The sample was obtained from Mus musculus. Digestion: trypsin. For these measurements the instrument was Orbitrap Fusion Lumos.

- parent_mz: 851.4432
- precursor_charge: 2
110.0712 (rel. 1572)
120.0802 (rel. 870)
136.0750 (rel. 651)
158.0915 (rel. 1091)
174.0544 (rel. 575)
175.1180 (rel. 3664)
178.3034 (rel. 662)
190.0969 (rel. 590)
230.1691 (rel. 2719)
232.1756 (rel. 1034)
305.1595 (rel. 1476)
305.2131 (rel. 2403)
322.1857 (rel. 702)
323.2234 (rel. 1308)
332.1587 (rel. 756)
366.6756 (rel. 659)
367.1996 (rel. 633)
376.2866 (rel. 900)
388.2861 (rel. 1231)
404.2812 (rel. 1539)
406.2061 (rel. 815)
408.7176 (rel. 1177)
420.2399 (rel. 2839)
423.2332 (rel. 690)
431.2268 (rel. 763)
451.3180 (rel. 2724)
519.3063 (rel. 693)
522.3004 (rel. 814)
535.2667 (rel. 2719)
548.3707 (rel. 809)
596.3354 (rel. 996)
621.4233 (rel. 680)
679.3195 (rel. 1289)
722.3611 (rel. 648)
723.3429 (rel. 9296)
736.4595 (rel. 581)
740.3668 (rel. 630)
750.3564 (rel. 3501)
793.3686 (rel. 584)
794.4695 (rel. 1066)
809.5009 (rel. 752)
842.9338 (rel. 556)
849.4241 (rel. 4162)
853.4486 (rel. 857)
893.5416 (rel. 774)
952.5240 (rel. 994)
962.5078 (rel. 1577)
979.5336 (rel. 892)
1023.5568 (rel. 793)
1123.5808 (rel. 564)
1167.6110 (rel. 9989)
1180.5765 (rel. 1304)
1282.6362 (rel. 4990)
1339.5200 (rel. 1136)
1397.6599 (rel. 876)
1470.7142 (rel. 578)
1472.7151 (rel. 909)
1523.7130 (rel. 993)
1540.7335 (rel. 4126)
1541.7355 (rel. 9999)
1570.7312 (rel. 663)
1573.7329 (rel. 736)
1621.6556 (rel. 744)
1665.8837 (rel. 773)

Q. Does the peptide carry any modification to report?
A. Modified: yes (a TMTpro tag on the N-terminus and dioxidation on W8).

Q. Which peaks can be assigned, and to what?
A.
- y10, 1167.61
- y5-NH3, 723.34
- y11, 1282.64
- b6, 849.42
- y1, 175.12
- b5, 750.36
- b1, 420.24
- b2, 535.27
- intact tag, 305.21
- b7, 962.51
- y2-NH3, 305.16
- b8, 1180.58
- b4, 679.32
- y1-NH3, 158.09
- y7, 952.52
- immonium F, 120.08
- y6, 853.45
- y3-NH3, 406.21
- y4, 522.30
- y8, 1023.56
- internal VIW(diox), 431.23
- internal IW(diox), 332.16
- y2, 322.19
- y3, 423.23
- y5-H2O, 722.36
- y5, 740.37

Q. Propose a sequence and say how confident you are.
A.
1. (tmtpro)-DDGSAVIW(diox)VTFR (90%)

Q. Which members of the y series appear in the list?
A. y1, y2, y3, y4, y5, y6, y7, y8, y10 and y11.